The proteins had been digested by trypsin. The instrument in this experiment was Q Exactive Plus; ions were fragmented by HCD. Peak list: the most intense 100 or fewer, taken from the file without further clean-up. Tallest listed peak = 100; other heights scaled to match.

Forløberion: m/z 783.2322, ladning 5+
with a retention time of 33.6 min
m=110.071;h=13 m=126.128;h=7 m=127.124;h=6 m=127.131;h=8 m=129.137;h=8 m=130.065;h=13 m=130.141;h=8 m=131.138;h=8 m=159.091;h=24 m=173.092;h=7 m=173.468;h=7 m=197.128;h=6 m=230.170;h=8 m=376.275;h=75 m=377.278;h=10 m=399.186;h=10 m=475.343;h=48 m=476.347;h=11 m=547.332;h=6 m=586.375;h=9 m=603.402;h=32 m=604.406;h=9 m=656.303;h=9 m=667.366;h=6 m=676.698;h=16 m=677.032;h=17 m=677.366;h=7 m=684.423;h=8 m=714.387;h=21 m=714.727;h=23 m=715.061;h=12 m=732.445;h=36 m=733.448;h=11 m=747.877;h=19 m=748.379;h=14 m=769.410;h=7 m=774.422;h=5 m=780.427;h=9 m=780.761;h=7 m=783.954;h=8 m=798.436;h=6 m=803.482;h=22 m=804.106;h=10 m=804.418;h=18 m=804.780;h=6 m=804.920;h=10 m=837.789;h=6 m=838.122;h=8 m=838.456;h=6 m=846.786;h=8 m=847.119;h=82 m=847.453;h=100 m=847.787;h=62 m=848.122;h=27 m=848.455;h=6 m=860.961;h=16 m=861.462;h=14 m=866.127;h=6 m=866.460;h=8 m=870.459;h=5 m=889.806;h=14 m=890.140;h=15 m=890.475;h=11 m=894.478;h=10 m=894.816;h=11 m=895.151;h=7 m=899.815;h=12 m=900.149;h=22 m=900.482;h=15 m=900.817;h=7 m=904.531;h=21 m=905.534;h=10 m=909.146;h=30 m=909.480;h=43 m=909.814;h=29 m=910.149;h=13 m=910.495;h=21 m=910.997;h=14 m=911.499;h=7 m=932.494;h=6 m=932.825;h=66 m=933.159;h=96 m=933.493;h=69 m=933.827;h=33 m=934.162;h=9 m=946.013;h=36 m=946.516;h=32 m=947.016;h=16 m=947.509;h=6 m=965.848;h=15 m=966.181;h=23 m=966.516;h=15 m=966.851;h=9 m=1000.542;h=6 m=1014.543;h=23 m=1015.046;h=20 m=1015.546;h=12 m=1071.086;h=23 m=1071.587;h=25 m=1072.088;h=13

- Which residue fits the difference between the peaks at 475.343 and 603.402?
  The gap equals 128.059 and corresponds to glutamine (Q), which has a residue mass of 128.059.

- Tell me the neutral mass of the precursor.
  Neutral mass = 5 × (m/z − 1.00728) = 3911.125 Da.

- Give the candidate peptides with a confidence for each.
  #1 (tmt)-SDAEGFK(tmt)EGDLIVAHLPTAEWAVLTAEQVK(tmt) - 0.99

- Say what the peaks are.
  y1 376.275
y2 475.343
y3 603.402
y4 732.445
y5 803.482
y6 904.531
b10^2 747.877
b11^2 804.418
b12^2 860.961
b13^2 910.495
b14^2 946.013
b15^2 1014.543
b15^3 676.698
b16^2 1071.086
b16^3 714.387
b18^3 780.427
b19^3 804.106
b20^3 847.119
b21^3 909.146
b22^3 932.825
b23^3 965.848
y3-NH3 586.375
internal TA 173.092
internal PTAE 399.186
internal PTAEWA 656.303
immonium H 110.071
immonium W 159.091
whole tag 230.170
reporter ion 126.128
reporter ion 127.124
reporter ion 127.131
reporter ion 129.137
reporter ion 130.141
reporter ion 131.138
y1+i 377.278
y2+i 476.347
y3+i 604.406
b15^3+i 677.032
b15^3+2i 677.366
b16^3+i 714.727
b16^3+2i 715.061
y4+i 733.448
b10^2+i 748.379
b18^3+i 780.761
b11^2+i 804.920
b20^3+i 847.453
b20^3+2i 847.787
b20^3+3i 848.122
b12^2+i 861.462
y6+i 905.534
b21^3+i 909.480
b21^3+2i 909.814
b21^3+3i 910.149
b13^2+i 910.997
b13^2+2i 911.499
b22^3+i 933.159
b22^3+2i 933.493
b22^3+3i 933.827
b14^2+i 946.516
b14^2+2i 947.016
b23^3+i 966.181
b23^3+2i 966.516
b23^3+3i 966.851
b15^2+i 1015.046
b15^2+2i 1015.546
b16^2+i 1071.587
b16^2+2i 1072.088

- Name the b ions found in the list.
  b10, b11, b12, b13, b14, b15, b16, b18, b19, b20, b21, b22 and b23.

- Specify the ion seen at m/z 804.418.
  The m/z 804.418 peak is b11^2, meaning the first 11 residues (SDAEGFKEGDL), charge 2+.

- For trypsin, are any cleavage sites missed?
  1, after K7.